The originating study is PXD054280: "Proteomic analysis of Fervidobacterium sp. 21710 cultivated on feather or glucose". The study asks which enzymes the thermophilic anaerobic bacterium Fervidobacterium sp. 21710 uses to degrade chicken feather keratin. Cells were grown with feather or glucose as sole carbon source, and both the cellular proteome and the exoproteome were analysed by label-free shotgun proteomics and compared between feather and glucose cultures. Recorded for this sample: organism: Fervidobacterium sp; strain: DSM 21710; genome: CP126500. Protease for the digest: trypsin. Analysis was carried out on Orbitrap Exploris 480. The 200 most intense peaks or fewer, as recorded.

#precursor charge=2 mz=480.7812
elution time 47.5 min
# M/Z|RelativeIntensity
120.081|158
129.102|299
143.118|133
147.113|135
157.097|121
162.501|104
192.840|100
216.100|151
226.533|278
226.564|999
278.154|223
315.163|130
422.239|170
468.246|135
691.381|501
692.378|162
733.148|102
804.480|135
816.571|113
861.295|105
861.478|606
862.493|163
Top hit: VGLTNVVMK
Est. probability: 0.99
Modified residues: none | Calculated mass: 959.5474 Da | Precursor mass error: +0.5 ppm | Share of listed intensity explained: 52% | Measured neutral mass: 959.548 Da
Fragment ions: 129.102 = a2; 147.113 = y1; 157.097 = b2; 216.100 = internal-TN; 278.154 = y2; 315.163 = internal-TNV; 422.239 = y8-H2O++; 468.246 = b5-NH3; 691.381 = y6; 692.378 = y6 isotope; 861.478 = y8